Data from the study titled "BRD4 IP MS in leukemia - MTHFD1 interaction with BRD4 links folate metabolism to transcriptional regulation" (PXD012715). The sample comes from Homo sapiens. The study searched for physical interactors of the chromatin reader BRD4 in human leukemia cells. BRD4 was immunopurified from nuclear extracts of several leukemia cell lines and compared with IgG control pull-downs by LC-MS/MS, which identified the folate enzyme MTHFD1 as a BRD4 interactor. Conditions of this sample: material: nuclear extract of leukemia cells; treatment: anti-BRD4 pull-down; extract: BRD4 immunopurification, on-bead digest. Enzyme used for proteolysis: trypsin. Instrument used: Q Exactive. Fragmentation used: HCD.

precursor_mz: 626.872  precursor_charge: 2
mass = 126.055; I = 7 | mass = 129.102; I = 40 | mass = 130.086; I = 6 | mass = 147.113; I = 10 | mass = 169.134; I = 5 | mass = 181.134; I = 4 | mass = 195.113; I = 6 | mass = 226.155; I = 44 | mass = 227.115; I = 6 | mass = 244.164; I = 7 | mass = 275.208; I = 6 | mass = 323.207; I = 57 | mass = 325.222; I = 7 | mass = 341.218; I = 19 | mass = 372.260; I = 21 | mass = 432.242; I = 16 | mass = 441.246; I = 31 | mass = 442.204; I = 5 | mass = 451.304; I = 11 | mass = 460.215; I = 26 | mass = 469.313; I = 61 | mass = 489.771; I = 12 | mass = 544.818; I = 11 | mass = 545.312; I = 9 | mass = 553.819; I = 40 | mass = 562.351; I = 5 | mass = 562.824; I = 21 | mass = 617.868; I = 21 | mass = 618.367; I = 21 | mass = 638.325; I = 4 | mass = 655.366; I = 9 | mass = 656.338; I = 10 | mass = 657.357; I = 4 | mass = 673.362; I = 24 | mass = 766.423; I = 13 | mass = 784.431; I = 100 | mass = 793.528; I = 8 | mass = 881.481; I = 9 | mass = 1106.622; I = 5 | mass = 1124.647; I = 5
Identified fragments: 147.11 y1 +K, 275.21 y2 +K, 372.26 y3 +P, 469.31 y4 +P, 793.53 y7 +PVK, 562.35 y10^2+ +SSR, 460.22 b4, 656.34 b6 +PV, 784.43 b7 +K, 881.48 b8 +P, 441.25 b8^2+, 489.77 b9^2+ +P, 1106.62 b10 +K, 553.82 b10^2+, 129.10 y1-18, 130.09 y1-17, 451.30 y4-18, 442.20 b4-18, 638.33 b6-18, 766.42 b7-18, 432.24 b8-18^2+, 544.82 b10-18^2+, 617.87 precursor-18^2+, 195.11 internal PP, 226.16 internal KP, 323.21 internal KPP, 325.22 internal PVK, 618.37 precursor-18^2+ 13C
Candidate: ESSRPVKPPKK, 99%
Explained intensity: 83%
From protein: Bromodomain-containing protein 4 (BRD4, O60885)
Location: 323-333
Protein's organism: Homo sapiens
Precursor neutral mass: 1251.729 Da